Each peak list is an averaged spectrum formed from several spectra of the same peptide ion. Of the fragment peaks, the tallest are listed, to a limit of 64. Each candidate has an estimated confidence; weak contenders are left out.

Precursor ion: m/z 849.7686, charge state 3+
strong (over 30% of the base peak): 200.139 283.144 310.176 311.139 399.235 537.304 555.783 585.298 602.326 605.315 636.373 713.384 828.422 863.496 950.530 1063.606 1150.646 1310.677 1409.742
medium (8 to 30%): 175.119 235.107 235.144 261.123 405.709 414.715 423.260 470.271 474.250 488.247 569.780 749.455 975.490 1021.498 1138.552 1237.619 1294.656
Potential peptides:
1) RLEADKDFYVC[Carbamidomethyl]SLSNLVNIYK: very strong
Modifications: carbamidomethylation on C11
Chemical formula: C114H179N29O35S
Calculated mass: 2546.2839 Da
Backbone bonds with an ion: 16 of 20
Taxon: Escherichia coli
What each peak is: 283.144: internal FY-CO, 310.176: y2+, 311.139: internal FY, 399.235: b3+, 405.709: b7-H2O++, 414.715: b7++, 423.260: y3+, 470.271: b4+, 488.247: b8++, 537.304: y4+, 569.780: b9++, 585.298: b5+, 636.373: y5+, 749.455: y6+, 828.422: b7+, 863.496: y7+, 950.530: y8+, 975.490: b8+, 1063.606: y9+, 1138.552: b9+, 1150.646: y10+, 1237.619: b10+, 1310.677: y11+, 1409.742: y12+

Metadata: Source species: Escherichia coli. Ion dissociation was performed by HCD.